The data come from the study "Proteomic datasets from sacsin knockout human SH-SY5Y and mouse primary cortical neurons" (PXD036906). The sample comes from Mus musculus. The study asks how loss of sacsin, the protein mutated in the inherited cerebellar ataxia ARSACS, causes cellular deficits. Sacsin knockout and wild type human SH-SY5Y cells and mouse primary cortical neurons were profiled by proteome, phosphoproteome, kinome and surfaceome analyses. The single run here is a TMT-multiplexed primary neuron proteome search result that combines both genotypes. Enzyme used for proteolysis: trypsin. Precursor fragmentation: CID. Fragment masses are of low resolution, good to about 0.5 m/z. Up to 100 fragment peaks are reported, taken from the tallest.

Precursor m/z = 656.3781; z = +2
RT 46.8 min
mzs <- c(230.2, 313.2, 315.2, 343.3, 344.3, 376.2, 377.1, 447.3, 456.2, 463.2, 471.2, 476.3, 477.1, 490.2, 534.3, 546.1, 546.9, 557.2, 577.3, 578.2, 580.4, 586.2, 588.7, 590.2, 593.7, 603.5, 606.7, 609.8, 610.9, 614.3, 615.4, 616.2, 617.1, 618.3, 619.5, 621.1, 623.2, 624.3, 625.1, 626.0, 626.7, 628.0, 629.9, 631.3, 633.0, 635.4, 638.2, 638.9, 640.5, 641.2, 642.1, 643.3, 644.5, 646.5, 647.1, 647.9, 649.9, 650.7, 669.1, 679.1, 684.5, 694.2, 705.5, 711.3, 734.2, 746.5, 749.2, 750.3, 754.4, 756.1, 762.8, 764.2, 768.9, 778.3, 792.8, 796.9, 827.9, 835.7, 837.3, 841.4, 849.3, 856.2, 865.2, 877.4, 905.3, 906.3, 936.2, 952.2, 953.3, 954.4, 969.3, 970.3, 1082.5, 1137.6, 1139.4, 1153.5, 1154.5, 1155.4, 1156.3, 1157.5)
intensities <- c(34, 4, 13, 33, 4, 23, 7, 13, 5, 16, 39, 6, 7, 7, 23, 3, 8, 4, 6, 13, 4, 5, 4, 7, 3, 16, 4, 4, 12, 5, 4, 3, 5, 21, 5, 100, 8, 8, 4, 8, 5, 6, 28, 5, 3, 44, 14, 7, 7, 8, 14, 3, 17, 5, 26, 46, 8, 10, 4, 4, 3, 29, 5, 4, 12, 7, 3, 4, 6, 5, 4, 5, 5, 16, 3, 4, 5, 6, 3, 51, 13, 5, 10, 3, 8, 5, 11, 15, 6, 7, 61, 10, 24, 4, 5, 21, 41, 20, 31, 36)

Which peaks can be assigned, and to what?
y1 +K[TMT6plex] at 376.2, y2 +A at 447.3, y3 +S at 534.3, y4 +C[Carbamidomethyl] at 694.2, y5 +F at 841.4, y6 +Q at 969.3, b1 +[TMT6plex]-L at 343.3, b2 +Q at 471.2, b3 +F at 618.3, b4 +C[Carbamidomethyl] at 778.3, b5 +S at 865.2, a1 at 315.2, a3 at 590.2, a4 at 750.3, prec-H2O++ at 647.1, y1 isotope at 377.1, b3 isotope at 619.5, y6 isotope at 970.3

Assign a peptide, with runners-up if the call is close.
- [TMT6plex]-LQFC[Carbamidomethyl]SAK[TMT6plex] [99%]

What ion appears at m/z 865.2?
m/z 865.2 is labelled b5, which refers to the first 5 residues (LQFCS), charge 1+.